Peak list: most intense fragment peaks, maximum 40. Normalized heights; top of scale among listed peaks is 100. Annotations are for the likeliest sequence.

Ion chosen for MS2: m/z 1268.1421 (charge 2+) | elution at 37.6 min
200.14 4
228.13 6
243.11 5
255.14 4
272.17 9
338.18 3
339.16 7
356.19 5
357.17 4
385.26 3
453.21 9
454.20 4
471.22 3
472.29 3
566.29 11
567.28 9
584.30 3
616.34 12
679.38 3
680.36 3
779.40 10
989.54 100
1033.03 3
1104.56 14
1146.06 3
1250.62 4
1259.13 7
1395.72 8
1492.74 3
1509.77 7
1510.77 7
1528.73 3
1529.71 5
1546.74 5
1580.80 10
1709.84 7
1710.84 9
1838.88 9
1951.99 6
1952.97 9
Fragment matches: 272.17 is y2 | 385.26 is y3 | 472.29 is y4 | 616.34 is y6 | 779.40 is y7 | 989.54 is y9 | 1104.56 is y10 | 1395.72 is y12 | 1509.77 is y13 | 1580.80 is y14 | 1709.84 is y15 | 1838.88 is y16 | 1951.99 is y17 | 1033.03 is y18++ | 228.13 is b2 | 356.19 is b3 | 471.22 is b4 | 584.30 is b5 | 1546.74 is b13 | 255.14 is y2-NH3 | 1492.74 is y13-NH3 | 1146.06 is y20-NH3++ | 338.18 is b3-H2O | 339.16 is b3-NH3 | 453.21 is b4-H2O | 454.20 is b4-NH3 | 566.29 is b5-H2O | 567.28 is b5-NH3 | 679.38 is b6-H2O | 680.36 is b6-NH3 | 1250.62 is b11-H2O | 1528.73 is b13-H2O | 1529.71 is b13-NH3 | 200.14 is a2 | 1259.13 is p-H2O++ | 357.17 is internal QN[Deamidated]L | 1510.77 is y13 isotope | 1710.84 is y15 isotope
Best match: QVQN[Deamidated]LLEEANKYDPIYGSSLPR
Confidence: 0.98
Mods: deamidation on N4
Elemental formula: C112H175N29O38
Calculated monoisotopic mass: 2534.2653 Da
Precursor error: +1.7 ppm
Bonds covered: 16 of 21
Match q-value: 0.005
Protein: Histone-lysine N-methyltransferase, H3 lysine-79 specific (DOT1, Q04089)

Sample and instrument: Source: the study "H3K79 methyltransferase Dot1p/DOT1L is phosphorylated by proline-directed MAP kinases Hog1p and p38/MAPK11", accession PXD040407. The sample comes from Saccharomyces cerevisiae. Peptides analysed by nano-LC-MS/MS with HCD on an Orbitrap (Q Exactive). Digestion of the proteins employed trypsin. The instrument was Q Exactive HF.